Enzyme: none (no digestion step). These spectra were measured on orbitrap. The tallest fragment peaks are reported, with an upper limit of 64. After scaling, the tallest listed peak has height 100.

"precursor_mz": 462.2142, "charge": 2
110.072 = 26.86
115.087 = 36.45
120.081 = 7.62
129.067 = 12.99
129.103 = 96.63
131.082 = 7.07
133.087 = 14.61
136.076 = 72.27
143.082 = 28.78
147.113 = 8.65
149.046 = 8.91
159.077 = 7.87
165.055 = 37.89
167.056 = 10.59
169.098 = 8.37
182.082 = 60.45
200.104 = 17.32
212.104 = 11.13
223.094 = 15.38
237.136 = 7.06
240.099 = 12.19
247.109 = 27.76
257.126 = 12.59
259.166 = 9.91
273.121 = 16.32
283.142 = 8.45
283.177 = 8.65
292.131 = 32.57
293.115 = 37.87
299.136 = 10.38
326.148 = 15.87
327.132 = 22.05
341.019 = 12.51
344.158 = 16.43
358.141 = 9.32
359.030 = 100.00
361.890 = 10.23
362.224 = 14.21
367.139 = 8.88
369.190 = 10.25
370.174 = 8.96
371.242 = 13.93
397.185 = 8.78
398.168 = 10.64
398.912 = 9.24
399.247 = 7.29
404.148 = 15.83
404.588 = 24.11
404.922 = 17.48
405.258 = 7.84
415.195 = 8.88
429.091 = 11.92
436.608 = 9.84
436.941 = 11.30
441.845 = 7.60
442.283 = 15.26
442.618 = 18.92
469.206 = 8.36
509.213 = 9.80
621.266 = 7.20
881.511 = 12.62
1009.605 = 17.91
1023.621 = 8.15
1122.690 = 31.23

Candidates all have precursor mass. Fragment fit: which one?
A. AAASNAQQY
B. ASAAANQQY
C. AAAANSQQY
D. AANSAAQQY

Candidate D. The counts of b and y ions that match are 3 for A, 2 for B, 2 for C and 5 for D.

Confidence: confident
Fragment annotation: a2 (115.087); immonium Y (136.076); b2 (143.082); y1 (182.082); b3-NH3 (240.099); b3 (257.126); internal-ANS (273.121); y2-H2O (292.131); y2-NH3 (293.115); b4-H2O (326.148); b4-NH3 (327.132); b4 (344.158); b5-H2O (397.185); b5-NH3 (398.168); b5 (415.195); b6-NH3 (469.206)